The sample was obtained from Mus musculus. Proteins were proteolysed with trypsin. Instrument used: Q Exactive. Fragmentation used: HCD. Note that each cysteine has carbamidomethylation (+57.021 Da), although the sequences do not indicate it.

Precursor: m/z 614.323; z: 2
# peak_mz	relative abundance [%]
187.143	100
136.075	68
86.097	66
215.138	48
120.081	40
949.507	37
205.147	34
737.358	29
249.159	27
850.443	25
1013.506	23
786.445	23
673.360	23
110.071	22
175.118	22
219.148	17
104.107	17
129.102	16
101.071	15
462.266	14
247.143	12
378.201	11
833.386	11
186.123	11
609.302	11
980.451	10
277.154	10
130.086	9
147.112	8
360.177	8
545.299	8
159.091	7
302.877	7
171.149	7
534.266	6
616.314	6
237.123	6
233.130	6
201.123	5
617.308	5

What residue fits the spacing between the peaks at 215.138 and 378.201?
Delta = 163.063; match: tyrosine (Y) (residue mass 163.063).

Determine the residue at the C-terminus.
Arginine (R).

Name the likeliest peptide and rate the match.
TLYLQM(+15.99)SSLR
Certainty: 99%

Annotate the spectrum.
86.10 = immonium L/I, 101.07 = immonium Q, 136.08 = immonium Y, 175.12 = y1, 187.14 = a2, 201.12 = internal SL, 215.14 = b2, 249.16 = internal LY-CO, 277.15 = internal LY, 360.18 = y6-H2O++, 378.20 = b3, 462.27 = y4, 545.30 = y5-CH4SO, 609.30 = y5, 673.36 = y6-CH4SO, 737.36 = y6, 786.45 = y7-CH4SO, 850.44 = y7, 949.51 = y8-CH4SO, 1013.51 = y8

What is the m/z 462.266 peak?
Ion y4 is the peak at m/z 462.266: the last 4 residues (SSLR), charge 1+.

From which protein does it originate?
Ig heavy chain V region 5-76 (P18529), residues 97 to 106 (shared; other genes: 19).

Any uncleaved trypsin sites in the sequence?
It has none.

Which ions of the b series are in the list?
b2 and b3.